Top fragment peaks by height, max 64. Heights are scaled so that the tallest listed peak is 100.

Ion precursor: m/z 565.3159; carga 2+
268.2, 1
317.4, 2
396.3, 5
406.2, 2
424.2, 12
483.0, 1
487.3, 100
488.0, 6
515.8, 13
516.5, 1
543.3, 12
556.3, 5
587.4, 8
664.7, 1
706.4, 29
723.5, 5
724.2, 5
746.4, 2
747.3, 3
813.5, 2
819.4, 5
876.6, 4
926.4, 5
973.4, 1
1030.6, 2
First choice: VGPGLYPEIGK, probability 99%
Formula: C53H84N12O15 | Mass error: -0.6 ppm | Intensity explained: 87% | Cleavages seen: 8 of 10 | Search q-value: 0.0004 | Precursor neutral mass: 1128.617 Da | Stretches of unproven order: P7-E8, G10-K11
Interpreted peaks:
487.3,y9²⁺
706.4,y6
515.8,y10²⁺
424.2,b5
543.3,y5
587.4,b6
926.4,b9
556.3,prec-H2O²⁺
396.3,a5
819.4,y7
876.6,y8
813.5,b8
406.2,b5-H2O

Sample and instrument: Derived from Oryza sativa. Recorded for this sample: material: undifferentiated cultured cells; extract: tryptic digest. The enzyme used for digestion was trypsin. Spectra were acquired on LTQ Orbitrap. Low-resolution MS/MS; allow 0.5 m/z on fragment masses.